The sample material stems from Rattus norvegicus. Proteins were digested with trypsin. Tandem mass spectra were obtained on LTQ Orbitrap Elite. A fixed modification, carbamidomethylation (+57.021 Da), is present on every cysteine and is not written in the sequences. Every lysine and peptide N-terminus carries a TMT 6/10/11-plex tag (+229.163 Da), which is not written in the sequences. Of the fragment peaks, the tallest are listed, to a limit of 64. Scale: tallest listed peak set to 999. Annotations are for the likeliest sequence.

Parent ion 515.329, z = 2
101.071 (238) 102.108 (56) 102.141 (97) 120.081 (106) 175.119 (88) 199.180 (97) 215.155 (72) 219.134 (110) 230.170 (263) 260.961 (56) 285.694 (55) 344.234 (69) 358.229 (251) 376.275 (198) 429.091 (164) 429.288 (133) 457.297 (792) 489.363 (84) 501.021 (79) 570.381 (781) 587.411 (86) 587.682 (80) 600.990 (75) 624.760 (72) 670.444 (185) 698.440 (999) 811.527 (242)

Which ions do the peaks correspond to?
y2 = 219.134, b1 = 358.229, b2 = 457.297, b3 = 570.381, b4 = 698.440, b5 = 811.527, a4 = 670.444, Q immonium = 101.071, tag ion = 230.170

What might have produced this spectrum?
QVLQLLS - confident

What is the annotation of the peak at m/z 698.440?
The peak at m/z 698.440 comes from b4, that is, the first 4 residues (QVLQ), charge 1+.

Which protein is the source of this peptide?
Cholesin (Chlsn, Q5I0E3), residues 187 to 193.

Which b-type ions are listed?
b1, b2, b3, b4 and b5.